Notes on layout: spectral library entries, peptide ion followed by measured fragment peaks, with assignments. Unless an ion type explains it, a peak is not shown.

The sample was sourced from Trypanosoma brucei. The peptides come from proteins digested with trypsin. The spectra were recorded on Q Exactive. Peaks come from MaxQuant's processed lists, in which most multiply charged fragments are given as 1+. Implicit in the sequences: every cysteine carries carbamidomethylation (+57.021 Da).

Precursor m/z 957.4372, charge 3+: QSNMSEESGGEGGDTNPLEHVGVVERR
[
175.119 : 15% y1
216.097 : 19% b2
312.131 : 8% b3-H2O
313.114 : 37% b3-NH3
330.141 : 14% b3
444.155 : 14% b4-NH3
540.797 : 8% y9^2+
715.420 : 12% y6
951.549 : 19% y8
960.979 : 11% y18^2+
1088.513 : 7% y21-H2O^2+
1153.540 : 8% y22-NH3^2+
1290.729 : 25% y11
1328.116 : 12% y25^2+
1505.823 : 75% y13
1734.888 : 43% y16
1977.967 : 77% y19
2065.011 : 77% y20
2176.034 : 16% y21-H2O
2194.050 : 76% y21
2323.096 : 51% y22
2410.123 : 100% y23
2541.132 : 21% y24
2742.205 : 10% y26
]
Certainty: 99%